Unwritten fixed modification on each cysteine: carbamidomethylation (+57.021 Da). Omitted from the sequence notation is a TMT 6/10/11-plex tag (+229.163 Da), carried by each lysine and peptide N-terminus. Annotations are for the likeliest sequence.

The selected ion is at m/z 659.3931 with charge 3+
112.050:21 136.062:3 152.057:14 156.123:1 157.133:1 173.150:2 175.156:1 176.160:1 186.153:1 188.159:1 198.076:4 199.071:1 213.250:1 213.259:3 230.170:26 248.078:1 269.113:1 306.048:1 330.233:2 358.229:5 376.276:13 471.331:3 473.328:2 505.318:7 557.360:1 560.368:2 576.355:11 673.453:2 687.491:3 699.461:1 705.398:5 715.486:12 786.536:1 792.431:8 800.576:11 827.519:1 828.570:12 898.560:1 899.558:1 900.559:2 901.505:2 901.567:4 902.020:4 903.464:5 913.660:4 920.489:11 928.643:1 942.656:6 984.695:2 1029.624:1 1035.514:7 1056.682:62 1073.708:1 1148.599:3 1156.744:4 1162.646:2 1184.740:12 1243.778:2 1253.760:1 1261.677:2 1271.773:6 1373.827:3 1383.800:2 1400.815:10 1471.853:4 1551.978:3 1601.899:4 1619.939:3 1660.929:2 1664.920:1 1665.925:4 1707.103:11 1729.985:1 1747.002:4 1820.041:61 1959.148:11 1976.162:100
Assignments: tag ion (230.170) | a1 (330.233) | b1 (358.229) | y1 (376.276) | b4²⁺ (471.331) | y2 (505.318) | y3 (576.355) | a2 (687.491) | internal KILD (699.461) | y4 (705.398) | b2 (715.486) | y5 (792.431) | a3 (800.576) | b3 (828.570) | y6-NH3 (903.464) | y6 (920.489) | y7 (1035.514) | b5 (1056.682) | y8 (1148.599) | a6 (1156.744) | b6 (1184.740) | a7 (1243.778) | b7-H2O (1253.760) | y9 (1261.677) | b7 (1271.773) | b8-NH3 (1383.800) | b8 (1400.815) | b9 (1471.853) | prec (1976.162)
Candidate peptides:
1) QKILDQSEAEK (0.99)
Formula: C78[13C]12H153N18[15N]3O27
Calculated mass: 1975.1558 Da
Precursor error: +0.8 ppm
Backbone bonds with an ion: 10 of 10
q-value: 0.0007
Protein match: Major vault protein (MVP, Q14764)
Residues: 691-701
Taxon: Homo sapiens
Observed mass: 1975.157 Da
Residues whose order the peaks leave open: none

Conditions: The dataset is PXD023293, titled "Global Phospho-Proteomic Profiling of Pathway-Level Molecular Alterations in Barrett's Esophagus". Sample: Homo sapiens. The peptides come from proteins digested with trypsin. Spectra from Q Exactive HF-X. Multiply charged fragments may be listed at their singly charged m/z, since the data were charge-deconvoluted.